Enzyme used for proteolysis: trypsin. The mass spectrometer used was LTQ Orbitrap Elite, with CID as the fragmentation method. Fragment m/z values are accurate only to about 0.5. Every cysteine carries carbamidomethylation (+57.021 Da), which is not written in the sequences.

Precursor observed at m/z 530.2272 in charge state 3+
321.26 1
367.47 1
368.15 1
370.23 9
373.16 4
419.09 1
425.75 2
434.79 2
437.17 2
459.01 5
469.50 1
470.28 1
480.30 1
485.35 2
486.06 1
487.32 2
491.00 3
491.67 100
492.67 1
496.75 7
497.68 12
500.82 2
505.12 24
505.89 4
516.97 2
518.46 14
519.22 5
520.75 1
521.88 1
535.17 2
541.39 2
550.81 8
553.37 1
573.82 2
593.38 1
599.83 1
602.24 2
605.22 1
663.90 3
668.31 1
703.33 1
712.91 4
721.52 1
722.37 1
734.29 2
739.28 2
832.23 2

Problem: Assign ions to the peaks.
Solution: 370.23 [y6 2+]; 373.16 [y3]; 497.68 [precursor-H3PO4 3+]; 518.46 [y9 2+]; 602.24 [y10 2+]; 712.91 [b13-H2O 2+]; 832.23 [b8-H2O]

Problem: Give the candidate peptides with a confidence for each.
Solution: EGAKS(ph)PAEAKS(ph)PEK (0.99)